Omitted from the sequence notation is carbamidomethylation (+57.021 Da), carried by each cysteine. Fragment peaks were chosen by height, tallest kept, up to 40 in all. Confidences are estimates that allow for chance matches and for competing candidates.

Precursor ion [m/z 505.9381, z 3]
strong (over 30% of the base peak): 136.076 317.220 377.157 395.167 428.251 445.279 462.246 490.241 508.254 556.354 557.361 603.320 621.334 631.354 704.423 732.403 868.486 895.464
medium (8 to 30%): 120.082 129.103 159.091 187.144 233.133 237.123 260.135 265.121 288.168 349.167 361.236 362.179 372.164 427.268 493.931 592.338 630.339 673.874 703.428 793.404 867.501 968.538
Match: EQHIIYTWQGLK
Posterior probability: 99%
Alternatives: none
Error: +2.8 ppm; Matched intensity: 59%; Cleavages seen: 7 of 11; Precursor neutral mass: 1514.792 Da
What each peak is:
m/z 631.354: y5
m/z 490.241: b4-H2O
m/z 732.403: y6
m/z 136.076: Y immonium
m/z 377.157: b3-H2O
m/z 603.320: b5-H2O
m/z 395.167: b3
m/z 508.254: b4
m/z 895.464: y7
m/z 428.251: y4-NH3
m/z 621.334: b5
m/z 445.279: y4
m/z 317.220: y3
m/z 159.091: W immonium
m/z 129.103: y1-H2O
m/z 427.268: y4-H2O
m/z 372.164: internal-WQG

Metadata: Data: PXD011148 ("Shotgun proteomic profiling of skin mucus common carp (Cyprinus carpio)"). Source species: Cyprinus carpio. The sample: material: skin mucus; treatment: non-exposed control; group: non-exposed control. The sample was digested using trypsin. Recorded on TripleTOF 5600.